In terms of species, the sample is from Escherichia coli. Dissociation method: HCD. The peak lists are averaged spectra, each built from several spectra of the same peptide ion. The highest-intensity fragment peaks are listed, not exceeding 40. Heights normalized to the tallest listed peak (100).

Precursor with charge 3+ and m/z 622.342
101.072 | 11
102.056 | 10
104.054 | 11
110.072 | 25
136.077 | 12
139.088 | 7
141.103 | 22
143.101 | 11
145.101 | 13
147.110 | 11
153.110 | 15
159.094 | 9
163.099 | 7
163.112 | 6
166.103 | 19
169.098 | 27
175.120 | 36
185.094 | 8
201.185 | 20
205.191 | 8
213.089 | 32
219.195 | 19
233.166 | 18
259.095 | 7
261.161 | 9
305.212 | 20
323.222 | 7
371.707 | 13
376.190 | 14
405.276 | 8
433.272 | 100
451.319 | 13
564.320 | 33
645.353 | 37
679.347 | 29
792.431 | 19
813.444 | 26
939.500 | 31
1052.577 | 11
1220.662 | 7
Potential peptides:
  (itraq8)-QPDPAIFLDFLER [99%]
Mods: an iTRAQ 8-plex tag on the N-terminus | Calculated monoisotopic mass: 1864.0038 Da | Matched intensity: 68% | Order taken from the database: P2-D3, P4-A5, F10-E12
Peak assignments:
101.072 | 11 imm. Q
102.056 | 10 imm. E
104.054 | 11 ?
110.072 | 25 ?
136.077 | 12 ?
139.088 | 7 ?
141.103 | 22 internal PA-CO
143.101 | 11 ?
145.101 | 13 ?
147.110 | 11 ?
153.110 | 15 ?
159.094 | 9 ?
163.099 | 7 ?
163.112 | 6 ?
166.103 | 19 ?
169.098 | 27 internal PA
175.120 | 36 y1
185.094 | 8 internal PD-CO
201.185 | 20 ?
205.191 | 8 ?
213.089 | 32 internal PD
219.195 | 19 ?
233.166 | 18 internal IF-CO
259.095 | 7 ?
261.161 | 9 internal IF
305.212 | 20 cleaved tag
323.222 | 7 ?
371.707 | 13 ?
376.190 | 14 internal FLD
405.276 | 8 a1
433.272 | 100 b1
451.319 | 13 ?
564.320 | 33 y4
645.353 | 37 b3
679.347 | 29 y5
792.431 | 19 y6
813.444 | 26 b5
939.500 | 31 y7
1052.577 | 11 y8
1220.662 | 7 y10